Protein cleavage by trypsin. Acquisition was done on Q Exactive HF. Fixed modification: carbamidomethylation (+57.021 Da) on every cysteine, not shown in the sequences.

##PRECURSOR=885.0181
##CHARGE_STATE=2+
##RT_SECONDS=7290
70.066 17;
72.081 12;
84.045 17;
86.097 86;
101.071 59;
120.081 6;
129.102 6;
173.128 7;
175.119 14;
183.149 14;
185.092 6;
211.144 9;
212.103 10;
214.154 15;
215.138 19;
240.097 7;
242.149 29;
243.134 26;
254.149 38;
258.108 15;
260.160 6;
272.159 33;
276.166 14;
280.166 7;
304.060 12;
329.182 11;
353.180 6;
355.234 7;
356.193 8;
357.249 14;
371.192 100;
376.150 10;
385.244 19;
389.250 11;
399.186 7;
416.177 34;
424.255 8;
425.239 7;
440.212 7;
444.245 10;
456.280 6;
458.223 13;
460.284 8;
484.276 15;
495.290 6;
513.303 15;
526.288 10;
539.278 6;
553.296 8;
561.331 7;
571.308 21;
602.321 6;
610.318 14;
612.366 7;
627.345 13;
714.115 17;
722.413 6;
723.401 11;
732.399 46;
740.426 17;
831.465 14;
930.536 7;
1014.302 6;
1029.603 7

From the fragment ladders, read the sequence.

The 2+ precursor ion, m/z 885.0181, has neutral mass 1768.022 Da.

With water plus a proton (19.018) as the starting point, the y ladder from the C-terminus reads:
y1 175.119: +156.101 = R
y2 276.166: +101.047 = T
y3 389.250: +113.084 = L/I
y4 460.284: +71.034 = A
y5 561.331: +101.047 = T
y7 732.399: +171.068 = tentatively G + N, order unknown
y8 831.465: +99.066 = V
y9 930.536: +99.071 = V
y10 1029.603: +99.067 = V
From: last y ion; to: whole peptide (MH+); difference: 739.43 = residues left unassigned

b ladder as read from the N-terminus, with a proton (1.007) as the base:
b ion 272.159: +271.152 = residues left unassigned
b ion 385.244: +113.085 = L/I
b ion 513.303: +128.059 = Q
b ion 627.345: +114.042 = N
b ion 740.426: +113.081 = L/I

Sequence with mass gaps: <gap 271.152>LQNLVVV<gap 171.068>TALTR. Read L as L or I.

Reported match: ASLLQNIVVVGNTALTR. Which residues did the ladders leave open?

Gap 271.152 -> ASL (271.153)
Gap 171.068 -> GN (171.064)
Its calculated mass is 1768.021 Da, and the precursor gives 1768.022.

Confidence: 99%
Annotation: 72.081 is immonium V, 84.045 is immonium Q-NH3, 86.097 is immonium L/I, 101.071 is immonium Q, 175.119 is y1, 254.149 is b3-H2O, 272.159 is b3, 276.166 is y2, 355.234 is int. LLQ, 356.193 is int. LQN, 357.249 is a4, 385.244 is b4, 389.250 is y3, 460.284 is y4, 495.290 is b5-H2O, 513.303 is b5, 561.331 is y5, 610.318 is b6-NH3, 627.345 is b6, 722.413 is b7-H2O, 723.401 is b7-NH3, 732.399 is y7, 740.426 is b7, 831.465 is y8, 930.536 is y9, 1029.603 is y10